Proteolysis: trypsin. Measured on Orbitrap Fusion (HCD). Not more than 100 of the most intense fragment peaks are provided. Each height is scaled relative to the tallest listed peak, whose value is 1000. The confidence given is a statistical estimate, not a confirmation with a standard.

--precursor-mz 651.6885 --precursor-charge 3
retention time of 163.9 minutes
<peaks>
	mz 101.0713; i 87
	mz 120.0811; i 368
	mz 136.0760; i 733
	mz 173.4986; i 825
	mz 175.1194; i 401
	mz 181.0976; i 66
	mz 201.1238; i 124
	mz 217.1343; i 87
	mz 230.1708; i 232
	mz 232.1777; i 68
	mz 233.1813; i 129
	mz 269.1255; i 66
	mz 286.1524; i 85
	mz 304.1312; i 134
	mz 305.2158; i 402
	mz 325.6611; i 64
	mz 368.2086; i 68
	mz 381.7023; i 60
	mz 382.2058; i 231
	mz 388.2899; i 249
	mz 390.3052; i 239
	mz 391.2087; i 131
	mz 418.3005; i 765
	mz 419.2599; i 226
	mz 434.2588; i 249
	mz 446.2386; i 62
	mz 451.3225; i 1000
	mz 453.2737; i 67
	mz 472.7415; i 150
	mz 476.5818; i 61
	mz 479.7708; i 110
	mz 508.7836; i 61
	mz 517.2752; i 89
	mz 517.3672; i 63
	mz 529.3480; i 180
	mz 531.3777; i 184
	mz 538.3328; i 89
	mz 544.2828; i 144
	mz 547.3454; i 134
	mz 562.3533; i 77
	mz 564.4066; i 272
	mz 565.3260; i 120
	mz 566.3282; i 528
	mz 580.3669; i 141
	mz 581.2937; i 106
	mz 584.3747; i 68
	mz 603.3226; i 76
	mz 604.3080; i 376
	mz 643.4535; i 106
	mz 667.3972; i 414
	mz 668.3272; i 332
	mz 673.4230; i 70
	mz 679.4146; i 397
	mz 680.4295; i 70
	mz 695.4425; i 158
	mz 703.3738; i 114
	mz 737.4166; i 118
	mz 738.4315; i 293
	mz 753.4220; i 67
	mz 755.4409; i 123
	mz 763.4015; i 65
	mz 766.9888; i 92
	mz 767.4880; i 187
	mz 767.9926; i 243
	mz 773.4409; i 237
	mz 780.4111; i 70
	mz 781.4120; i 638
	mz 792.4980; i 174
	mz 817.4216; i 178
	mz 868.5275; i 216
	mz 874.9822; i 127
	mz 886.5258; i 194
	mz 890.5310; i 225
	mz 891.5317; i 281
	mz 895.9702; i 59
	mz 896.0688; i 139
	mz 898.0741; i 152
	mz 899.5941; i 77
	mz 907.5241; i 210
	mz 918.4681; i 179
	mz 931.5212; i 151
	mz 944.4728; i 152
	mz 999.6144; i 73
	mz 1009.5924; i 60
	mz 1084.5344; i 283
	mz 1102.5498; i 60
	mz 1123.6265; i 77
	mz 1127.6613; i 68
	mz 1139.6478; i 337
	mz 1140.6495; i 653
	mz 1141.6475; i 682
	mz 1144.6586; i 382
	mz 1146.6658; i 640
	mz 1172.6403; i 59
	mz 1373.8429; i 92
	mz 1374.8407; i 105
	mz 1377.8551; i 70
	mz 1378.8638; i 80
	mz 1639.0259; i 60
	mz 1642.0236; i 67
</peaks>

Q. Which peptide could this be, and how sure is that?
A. [TMTpro]-EM[Oxidation]SLYASLASEK[TMTpro], probability 99%

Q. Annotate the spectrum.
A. 451.3225 y1 | 580.3669 y2 | 667.3972 y3 | 738.4315 y4 | 1009.5924 y7 | 1172.6403 y8 | 434.2588 b1 | 581.2937 b2 | 668.3272 b3 | 781.4120 b4 | 944.4728 b5 | 1102.5498 b7 | 562.3533 y2-H2O | 763.4015 b4-H2O | 1084.5344 b7-H2O | 753.4220 a4 | 136.0760 imm. Y | 305.2158 intact tag